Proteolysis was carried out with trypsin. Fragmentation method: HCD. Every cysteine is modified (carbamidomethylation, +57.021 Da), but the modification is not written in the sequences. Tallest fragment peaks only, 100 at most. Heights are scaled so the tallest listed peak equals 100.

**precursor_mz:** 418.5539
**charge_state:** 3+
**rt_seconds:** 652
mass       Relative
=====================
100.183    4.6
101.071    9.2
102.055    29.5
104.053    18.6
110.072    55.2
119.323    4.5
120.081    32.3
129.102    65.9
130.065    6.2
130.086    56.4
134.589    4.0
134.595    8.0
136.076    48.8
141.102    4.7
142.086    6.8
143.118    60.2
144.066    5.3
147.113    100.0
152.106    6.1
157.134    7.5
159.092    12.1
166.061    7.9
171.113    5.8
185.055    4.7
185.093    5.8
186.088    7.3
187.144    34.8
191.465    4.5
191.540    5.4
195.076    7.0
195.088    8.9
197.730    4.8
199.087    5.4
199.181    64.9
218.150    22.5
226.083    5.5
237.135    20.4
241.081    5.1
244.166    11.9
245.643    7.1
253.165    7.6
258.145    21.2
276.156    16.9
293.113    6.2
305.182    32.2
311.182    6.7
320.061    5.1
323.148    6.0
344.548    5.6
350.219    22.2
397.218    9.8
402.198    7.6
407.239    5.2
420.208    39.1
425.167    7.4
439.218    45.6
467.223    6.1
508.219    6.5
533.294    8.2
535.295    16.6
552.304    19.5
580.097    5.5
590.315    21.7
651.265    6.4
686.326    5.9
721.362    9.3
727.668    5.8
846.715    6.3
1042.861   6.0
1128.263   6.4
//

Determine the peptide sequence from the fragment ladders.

Taking the precursor at m/z 418.5539 with its charge of 3+, we get a neutral mass of 1252.640 Da.

y series, C-terminal residue first, counted from water plus a proton (19.018):
y1 147.113: +128.095 = K
y2 218.150: +71.037 = A
y3 305.182: +87.032 = S
y4 420.208: +115.026 = D
y5 533.294: +113.086 = L/I
y6 590.315: +57.021 = G
Remainder from the last y ion to MH+: 663.33 = unidentified residues

The b-ion series, read from the N-terminus, with a start of 1.007 (one proton):
b? 350.219: +349.212 = unidentified residues
b? 407.239: +57.020 = G
b? 535.295: +128.056 = Q
b? 721.362: +186.067 = tentatively W, or A + D, or E + G, order unknown

Joining the ladders at b 535.295 and y 590.315: 129.04 = E

The steps fix [349.212 Da]GQEGLDSAK, where a mass stands for residues that they leave open. Mass does not tell L from I, so L stands for either.

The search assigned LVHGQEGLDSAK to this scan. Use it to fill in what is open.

349.212 Da is LVH, whose residues add up to 349.211.
Its calculated mass is 1252.641 Da, and the precursor gives 1252.640.

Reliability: confident
Labelled peaks: immonium Q (101.071); immonium E (102.055); immonium H (110.072); y1-H2O (129.102); y1-NH3 (130.086); y1 (147.113); y2 (218.150); y5-H2O^2 (258.145); y3 (305.182); internal-HGQ (323.148); b3 (350.219); y4-H2O (402.198); b4 (407.239); y4 (420.208); y5 (533.294); b5 (535.295); y6 (590.315); b7 (721.362)